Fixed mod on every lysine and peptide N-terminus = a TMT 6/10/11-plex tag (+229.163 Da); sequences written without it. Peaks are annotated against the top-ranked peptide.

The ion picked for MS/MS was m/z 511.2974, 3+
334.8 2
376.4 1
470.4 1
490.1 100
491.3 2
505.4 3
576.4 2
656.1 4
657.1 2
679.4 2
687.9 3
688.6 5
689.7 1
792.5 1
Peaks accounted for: no assignments
Likeliest peptide: FRYLM(+15.99)AEK
Match probability: 0.85
Other possibilities: none
Precursor error: +4.5 ppm; Share of listed intensity explained: 0%; Bond coverage: 0 of 7; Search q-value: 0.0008; Stretches of unproven order: F1-K8

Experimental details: The sample originates from Homo sapiens. The proteins had been digested by trypsin. The spectra come from Orbitrap Fusion Lumos, and fragmentation was by CID. Low-resolution MS/MS; allow 0.5 m/z on fragment masses.